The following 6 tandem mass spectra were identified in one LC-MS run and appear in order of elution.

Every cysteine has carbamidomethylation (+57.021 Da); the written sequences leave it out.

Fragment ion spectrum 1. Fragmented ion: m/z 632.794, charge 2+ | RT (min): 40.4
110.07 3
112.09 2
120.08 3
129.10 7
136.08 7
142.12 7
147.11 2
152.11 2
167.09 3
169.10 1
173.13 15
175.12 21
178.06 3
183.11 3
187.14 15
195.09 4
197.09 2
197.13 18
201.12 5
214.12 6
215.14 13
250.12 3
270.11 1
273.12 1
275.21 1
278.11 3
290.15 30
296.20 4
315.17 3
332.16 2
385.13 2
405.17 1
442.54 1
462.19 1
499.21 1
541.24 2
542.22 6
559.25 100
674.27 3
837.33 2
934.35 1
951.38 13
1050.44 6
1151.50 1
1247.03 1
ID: ITVNYDPGDDR (confidence 99%)
Mods: none
Elemental formula: C53H81N15O21
Assignments: 175.12 [y1], 290.15 [y2], 405.17 [y3], 462.19 [y4], 559.25 [y5], 674.27 [y6], 837.33 [y7], 951.38 [y8], 1050.44 [y9], 1151.50 [y10], 215.14 [b2], 273.12 [y2-17], 541.24 [y5-18], 542.22 [y5-17], 934.35 [y8-17], 197.13 [b2-18], 296.20 [b3-18], 187.14 [a2], 173.13 [int TV-28], 183.11 [int TV-18], 201.12 [int TV], 214.12 [int VN], 250.12 [int NY-28], 270.11 [int DPG], 278.11 [int NY], 315.17 [int TVN], 112.09 [imm(R-17)], 136.08 [imm(Y)]

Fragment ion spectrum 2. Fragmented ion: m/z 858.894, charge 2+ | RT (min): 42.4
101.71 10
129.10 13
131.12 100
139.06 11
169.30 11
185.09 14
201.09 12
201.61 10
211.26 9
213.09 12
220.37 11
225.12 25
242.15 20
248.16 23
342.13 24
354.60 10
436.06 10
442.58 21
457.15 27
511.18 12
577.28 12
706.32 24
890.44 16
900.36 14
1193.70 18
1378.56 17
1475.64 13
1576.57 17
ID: LQPDEDEALEAEETK (confidence 90%)
Mods: none
Elemental formula: C71H113N17O32
Assignments: 248.16 [y2], 577.28 [y5], 706.32 [y6], 890.44 [y8], 1378.56 [y12], 1475.64 [y13], 242.15 [b2], 129.10 [y1-18], 225.12 [b2-17], 342.13 [int PDE], 457.15 [int PDED]

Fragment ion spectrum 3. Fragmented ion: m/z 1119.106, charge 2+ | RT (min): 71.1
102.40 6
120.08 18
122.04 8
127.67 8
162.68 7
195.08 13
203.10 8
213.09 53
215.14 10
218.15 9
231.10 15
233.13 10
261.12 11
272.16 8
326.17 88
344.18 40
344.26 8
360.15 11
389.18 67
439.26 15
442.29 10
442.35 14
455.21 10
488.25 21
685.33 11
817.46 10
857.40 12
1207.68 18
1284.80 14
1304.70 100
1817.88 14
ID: ETIIFTEVPYQVNTTALVAK (confidence 90%)
Mods: none
Elemental formula: C103H165N23O32
Assignments: 218.15 [y2], 817.46 [y8], 1207.68 [y11], 1304.70 [y12], 231.10 [b2], 344.18 [b3], 213.09 [b2-18], 326.17 [b3-18], 439.26 [b4-18], 203.10 [a2], 215.14 [int TI], 233.13 [int PY-28], 261.12 [int PY], 389.18 [int PYQ], 120.08 [imm(F)]

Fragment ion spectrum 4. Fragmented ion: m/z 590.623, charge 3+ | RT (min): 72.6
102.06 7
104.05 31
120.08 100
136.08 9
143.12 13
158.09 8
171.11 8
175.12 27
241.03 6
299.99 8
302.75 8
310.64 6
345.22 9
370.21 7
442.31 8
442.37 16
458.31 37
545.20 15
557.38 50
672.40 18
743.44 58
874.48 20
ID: ETANM[Oxidation]VSFMADVIGIR (confidence 90%)
Mods: oxidation on M5
Elemental formula: C75H124N20O25S2
Assignments: 175.12 [y1], 345.22 [y3], 458.31 [y4], 557.38 [y5], 672.40 [y6], 743.44 [y7], 874.48 [y8], 158.09 [y1-17], 545.20 [b5-18], 102.06 [a1], 143.12 [int IG-28], 171.11 [int IG], 104.05 [imm(M)], 120.08 [imm(F)]

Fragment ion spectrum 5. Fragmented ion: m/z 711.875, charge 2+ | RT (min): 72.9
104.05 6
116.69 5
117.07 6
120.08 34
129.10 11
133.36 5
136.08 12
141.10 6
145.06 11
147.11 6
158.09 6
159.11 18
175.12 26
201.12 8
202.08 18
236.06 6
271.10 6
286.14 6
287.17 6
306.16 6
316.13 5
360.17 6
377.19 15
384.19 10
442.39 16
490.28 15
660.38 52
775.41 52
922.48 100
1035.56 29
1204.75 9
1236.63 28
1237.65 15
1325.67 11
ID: VSGGSLFDAVIAMR (confidence 99%)
Mods: none
Elemental formula: C62H103N17O19S
Assignments: 175.12 [y1], 306.16 [y2], 377.19 [y3], 490.28 [y4], 660.38 [y6], 775.41 [y7], 922.48 [y8], 1035.56 [y9], 1236.63 [y12], 158.09 [y1-17], 360.17 [y3-17], 159.11 [a2], 117.07 [int SG-28], 145.06 [int SG], 201.12 [int SL], 202.08 [int SGG], 286.14 [int DAV], 104.05 [imm(M)], 120.08 [imm(F)]

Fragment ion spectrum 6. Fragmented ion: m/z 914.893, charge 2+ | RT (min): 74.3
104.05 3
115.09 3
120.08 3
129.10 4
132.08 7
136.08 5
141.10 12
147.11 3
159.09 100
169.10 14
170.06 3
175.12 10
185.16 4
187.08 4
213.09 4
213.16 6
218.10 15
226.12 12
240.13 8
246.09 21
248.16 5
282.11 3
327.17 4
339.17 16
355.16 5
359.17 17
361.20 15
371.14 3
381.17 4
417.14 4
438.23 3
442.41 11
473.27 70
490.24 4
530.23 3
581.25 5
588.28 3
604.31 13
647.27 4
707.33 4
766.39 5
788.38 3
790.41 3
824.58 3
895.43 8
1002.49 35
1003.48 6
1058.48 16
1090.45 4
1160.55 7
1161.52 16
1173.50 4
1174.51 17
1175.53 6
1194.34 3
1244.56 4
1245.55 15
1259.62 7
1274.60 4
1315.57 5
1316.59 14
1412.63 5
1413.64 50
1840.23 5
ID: DDWPAADYEIYEWR (confidence 99%)
Mods: none
Elemental formula: C85H109N19O27
Assignments: 175.12 [y1], 361.20 [y2], 490.24 [y3], 766.39 [y5], 895.43 [y6], 1058.48 [y7], 1173.50 [y8], 1244.56 [y9], 1315.57 [y10], 1412.63 [y11], 417.14 [b3], 240.13 [int PAA], 355.16 [int PAAD], 136.08 [imm(Y)], 159.09 [imm(W)]
Probably co-isolated: NMITGAAQMDGAILVVSAPDSVMPQTK/3 at m/z 915.79, with 147.11 [y1], 246.09 [b2], 248.16 [y2], 359.17 [b3], 473.27 [y4], 588.28 [b6], 604.31 [y5], 790.41 [y7], 1002.49 [y9], 1090.45 [b11], 1160.55 [y11], 1259.62 [y12]

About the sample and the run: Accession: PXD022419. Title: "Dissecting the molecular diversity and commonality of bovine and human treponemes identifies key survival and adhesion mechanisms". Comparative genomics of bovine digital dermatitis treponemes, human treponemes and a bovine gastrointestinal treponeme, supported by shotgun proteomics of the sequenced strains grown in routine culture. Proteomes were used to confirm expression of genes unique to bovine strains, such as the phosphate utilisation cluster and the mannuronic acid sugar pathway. Conditions of this sample: material: cell pellet. Digestion: trypsin. Run on Q Exactive.